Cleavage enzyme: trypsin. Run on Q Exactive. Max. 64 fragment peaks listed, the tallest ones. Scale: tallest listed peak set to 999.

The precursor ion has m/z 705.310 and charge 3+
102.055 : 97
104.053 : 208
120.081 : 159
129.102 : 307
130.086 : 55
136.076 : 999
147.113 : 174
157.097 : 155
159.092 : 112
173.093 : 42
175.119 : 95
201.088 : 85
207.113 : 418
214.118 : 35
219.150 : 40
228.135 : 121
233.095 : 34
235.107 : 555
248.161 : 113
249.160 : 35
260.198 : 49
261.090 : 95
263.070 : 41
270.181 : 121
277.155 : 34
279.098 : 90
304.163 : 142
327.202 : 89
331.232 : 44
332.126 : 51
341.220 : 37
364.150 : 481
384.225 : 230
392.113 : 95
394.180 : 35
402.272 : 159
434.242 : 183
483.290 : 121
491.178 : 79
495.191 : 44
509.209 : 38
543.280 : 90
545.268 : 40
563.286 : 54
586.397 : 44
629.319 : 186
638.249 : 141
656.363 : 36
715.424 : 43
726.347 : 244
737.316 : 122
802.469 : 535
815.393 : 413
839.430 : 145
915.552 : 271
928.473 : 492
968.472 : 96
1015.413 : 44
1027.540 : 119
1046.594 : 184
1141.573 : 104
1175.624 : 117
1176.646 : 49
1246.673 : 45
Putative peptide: FVM[Oxidation]DEVYDMELYEWTK - 0.99
Mods: oxidation on M3
Elemental formula: C97H136N18O31S2
Calculated mass: 2112.9060 Da
Explained intensity: 37%
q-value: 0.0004
Measured neutral mass: 2112.908 Da
Labelled peaks:
y1: 147.113
y2: 248.161
y3: 434.242
y4: 563.286
y5: 726.347
y6: 839.430
y7: 968.472
b3: 394.180
b4: 509.209
b5: 638.249
b6: 737.316
b8: 1015.413
y1-H2O: 129.102
y1-NH3: 130.086
y4-H2O: 545.268
a2: 219.150
M[Oxidation]DE internal: 392.113
VM[Oxidation]DE internal: 491.178
imm(E): 102.055
imm(M): 104.053
imm(F): 120.081
imm(Y): 136.076
imm(W): 159.092